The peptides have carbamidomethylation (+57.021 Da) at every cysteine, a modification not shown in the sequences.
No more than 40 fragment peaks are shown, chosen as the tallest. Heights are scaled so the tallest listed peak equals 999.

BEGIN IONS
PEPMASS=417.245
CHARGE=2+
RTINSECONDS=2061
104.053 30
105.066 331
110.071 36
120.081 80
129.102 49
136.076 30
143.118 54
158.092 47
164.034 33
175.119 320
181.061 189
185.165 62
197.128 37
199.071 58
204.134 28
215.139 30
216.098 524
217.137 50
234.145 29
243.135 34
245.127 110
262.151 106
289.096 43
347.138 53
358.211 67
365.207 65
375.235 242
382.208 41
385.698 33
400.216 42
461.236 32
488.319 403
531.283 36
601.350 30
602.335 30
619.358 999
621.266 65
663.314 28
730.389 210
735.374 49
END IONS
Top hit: TLSQTKR 50%
Matched peaks: 158.09: y1-NH3, 175.12: y1, 197.13: b2-H2O, 215.14: b2, 358.21: y6-NH3²⁺, 531.28: b5, 601.35: y5-H2O, 602.34: y5-NH3, 619.36: y5

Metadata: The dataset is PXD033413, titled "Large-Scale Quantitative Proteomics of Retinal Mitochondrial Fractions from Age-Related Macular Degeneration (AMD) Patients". The biological source of the sample is Homo sapiens. Digested with trypsin. Mass spectrometer: Orbitrap Fusion Lumos.